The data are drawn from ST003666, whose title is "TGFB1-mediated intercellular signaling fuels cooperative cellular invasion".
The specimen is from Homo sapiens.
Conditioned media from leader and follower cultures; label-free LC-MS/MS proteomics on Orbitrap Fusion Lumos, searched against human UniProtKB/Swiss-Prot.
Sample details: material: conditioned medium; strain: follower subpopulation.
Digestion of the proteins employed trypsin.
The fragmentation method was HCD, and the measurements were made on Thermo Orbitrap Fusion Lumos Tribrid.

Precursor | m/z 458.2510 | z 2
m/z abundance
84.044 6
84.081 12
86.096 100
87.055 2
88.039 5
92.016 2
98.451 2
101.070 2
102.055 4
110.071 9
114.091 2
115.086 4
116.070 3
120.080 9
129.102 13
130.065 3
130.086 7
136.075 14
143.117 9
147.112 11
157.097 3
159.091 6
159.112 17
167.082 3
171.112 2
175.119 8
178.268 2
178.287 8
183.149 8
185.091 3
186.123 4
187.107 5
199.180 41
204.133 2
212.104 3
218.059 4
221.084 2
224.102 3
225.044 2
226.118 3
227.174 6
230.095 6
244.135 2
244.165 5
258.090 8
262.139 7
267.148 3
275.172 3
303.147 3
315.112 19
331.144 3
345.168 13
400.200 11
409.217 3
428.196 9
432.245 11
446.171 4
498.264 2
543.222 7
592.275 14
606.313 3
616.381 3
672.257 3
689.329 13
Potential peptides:
1. LLPC[Carbamidomethyl]GIDK (confident, 98%)
Formula: C40H70N10O12S; Monoisotopic mass: 914.4895 Da; Cleavages seen: 5 of 7; Taxon: Homo sapiens; Specificity: one end was not made by the enzyme; Residues whose order the peaks leave open: G5-I6
Ions assigned: y1 +K 147.112, y2 +D 262.139, y4 +GI 432.245, y5 +C[Carbamidomethyl] 592.275, y6 +P 689.329, y6(2+) 345.168, b2 +LL 227.174, y1-18 129.102, y1-17 130.086, a2 199.180, internal GI-28 143.117, internal GI 171.112, internal C[Carbamidomethyl]G 218.059, internal PC[Carbamidomethyl]-28 230.095, internal PC[Carbamidomethyl] 258.090, internal PC[Carbamidomethyl]G 315.112, internal C[Carbamidomethyl]GI 331.144, internal LPC[Carbamidomethyl]G 428.196, internal C[Carbamidomethyl]GID 446.171, internal PC[Carbamidomethyl]GID 543.222, immonium K-17 84.081, immonium L/I 86.096, immonium D 88.039